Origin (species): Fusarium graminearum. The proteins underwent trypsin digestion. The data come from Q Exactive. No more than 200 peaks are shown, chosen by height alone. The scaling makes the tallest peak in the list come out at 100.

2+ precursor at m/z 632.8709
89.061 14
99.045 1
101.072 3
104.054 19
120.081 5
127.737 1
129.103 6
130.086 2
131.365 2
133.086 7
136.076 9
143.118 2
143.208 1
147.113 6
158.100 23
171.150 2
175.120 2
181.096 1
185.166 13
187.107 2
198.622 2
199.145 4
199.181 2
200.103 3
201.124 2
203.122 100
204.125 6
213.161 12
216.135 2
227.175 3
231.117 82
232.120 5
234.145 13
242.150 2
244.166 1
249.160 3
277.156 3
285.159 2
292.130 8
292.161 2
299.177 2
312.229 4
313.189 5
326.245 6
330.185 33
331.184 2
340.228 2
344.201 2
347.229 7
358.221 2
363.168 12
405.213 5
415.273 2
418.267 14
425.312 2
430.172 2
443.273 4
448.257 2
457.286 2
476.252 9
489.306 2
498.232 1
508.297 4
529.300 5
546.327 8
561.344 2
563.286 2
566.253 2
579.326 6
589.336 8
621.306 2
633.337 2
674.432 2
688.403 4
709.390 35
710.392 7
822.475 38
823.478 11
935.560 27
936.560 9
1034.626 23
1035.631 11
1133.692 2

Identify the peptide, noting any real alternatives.
MVVLLYQALSK
Est. probability: 0.99
Other contenders: n/a

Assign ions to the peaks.
y1 +K 147.113; y2 +S 234.145; y3 +L 347.229; y4 +A 418.267; y5 +Q 546.327; y6 +Y 709.390; y7 +L 822.475; y8 +L 935.560; y9 +V 1034.626; y10 +V 1133.692; b2 +MV 231.117; b3 +V 330.185; b4 +L 443.273; y1-H2O 129.103; y1-NH3 130.086; y2-H2O 216.135; y5-NH3 529.300; a2 203.122; a4 415.273; int. VV-CO 171.150; int. VL-CO 185.166; int. VV 199.145; int. LL-CO 199.181; int. QA 200.103; int. LS 201.124; int. VL 213.161; int. LL 227.175; int. LY-CO 249.160; int. LY 277.156; int. YQ 292.130; int. VVL 312.229; int. QAL 313.189; int. VLL 326.245; int. YQA 363.168; int. LYQ 405.213; int. VVLL 425.312; int. LYQA 476.252; int. VLLY 489.306; immonium Q 101.072; immonium M 104.054; immonium Y 136.076; a2 isotope 204.125; b2 isotope 232.120; y6 isotope 710.392; y7 isotope 823.478; y8 isotope 936.560; y9 isotope 1035.631

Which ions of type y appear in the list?
y1, y2, y3, y4, y5, y6, y7, y8, y9 and y10.